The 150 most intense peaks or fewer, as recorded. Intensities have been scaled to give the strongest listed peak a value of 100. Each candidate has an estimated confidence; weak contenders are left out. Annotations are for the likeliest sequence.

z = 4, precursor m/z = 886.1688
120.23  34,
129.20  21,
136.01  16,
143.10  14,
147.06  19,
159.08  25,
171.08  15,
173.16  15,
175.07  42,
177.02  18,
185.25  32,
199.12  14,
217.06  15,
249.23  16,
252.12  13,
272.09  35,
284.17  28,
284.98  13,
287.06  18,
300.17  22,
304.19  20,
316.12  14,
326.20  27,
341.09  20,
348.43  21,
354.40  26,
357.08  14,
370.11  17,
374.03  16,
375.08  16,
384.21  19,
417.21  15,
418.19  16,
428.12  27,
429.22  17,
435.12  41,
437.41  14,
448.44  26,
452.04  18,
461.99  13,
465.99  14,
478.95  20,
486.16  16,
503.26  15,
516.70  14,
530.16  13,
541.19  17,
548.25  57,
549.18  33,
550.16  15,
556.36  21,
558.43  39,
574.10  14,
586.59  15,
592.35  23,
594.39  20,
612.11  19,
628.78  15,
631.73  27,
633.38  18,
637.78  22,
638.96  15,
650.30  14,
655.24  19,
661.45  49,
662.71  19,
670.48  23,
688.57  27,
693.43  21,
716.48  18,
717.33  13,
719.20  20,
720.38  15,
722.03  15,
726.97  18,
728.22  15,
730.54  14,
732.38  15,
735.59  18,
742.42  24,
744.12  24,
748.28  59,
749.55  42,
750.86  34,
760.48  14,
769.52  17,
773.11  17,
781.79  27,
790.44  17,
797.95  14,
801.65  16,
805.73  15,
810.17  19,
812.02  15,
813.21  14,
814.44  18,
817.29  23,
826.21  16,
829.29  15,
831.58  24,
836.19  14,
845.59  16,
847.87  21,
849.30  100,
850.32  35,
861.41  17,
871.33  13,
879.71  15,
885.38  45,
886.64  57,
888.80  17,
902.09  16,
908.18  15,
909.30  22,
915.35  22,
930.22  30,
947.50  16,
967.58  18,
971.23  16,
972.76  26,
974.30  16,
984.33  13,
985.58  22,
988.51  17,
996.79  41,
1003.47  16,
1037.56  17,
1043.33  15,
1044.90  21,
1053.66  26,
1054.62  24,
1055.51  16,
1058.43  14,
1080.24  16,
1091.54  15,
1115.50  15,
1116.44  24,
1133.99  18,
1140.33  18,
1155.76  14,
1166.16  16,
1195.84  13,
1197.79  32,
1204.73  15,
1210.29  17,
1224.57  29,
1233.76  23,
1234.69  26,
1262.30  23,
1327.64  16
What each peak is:
| m/z | ion |
|---|---|
| 175.07 | y1 +R |
| 304.19 | y2 +E |
| 435.12 | y3 +M |
| 548.25 | y4 +L |
| 661.45 | y5 +L |
| 748.28 | y6 +S |
| 849.30 | y7 +T |
| 1053.66 | y9 +GF |
| 1197.79 | y11 +GS |
| 428.12 | b4 |
| 556.36 | b5 +Q |
| 817.29 | b8 +CTG |
| 1058.43 | b10 +LQ |
| 1115.50 | b11 +G |
| 558.43 | b11^2 |
| 1140.33 | y10 or y21^2 |
| 120.23 | immonium F |
| 850.32 | y7+i |
Putative peptide: KLADQCTGLQGFLVFHS[+79.9663]FGGGTGSGFTSLLMER
How sure: 0.75
Other possibilities: KLADQCTGLQGFLVFHSFGGGT[+79.9663]GSGFTSLLMER 0.20
Too few site-determining ions to place the modification firmly.

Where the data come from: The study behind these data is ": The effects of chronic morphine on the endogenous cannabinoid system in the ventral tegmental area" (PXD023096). Derived from Rattus norvegicus. Experimental condition: strain: Sprague Dawley; material: ventral tegmental area tissue; extract: RIPA lysate, SDS-PAGE in-gel trypsin digest. These spectra were measured on Orbitrap Fusion Lumos. Fragment tolerance: 0.5 m/z.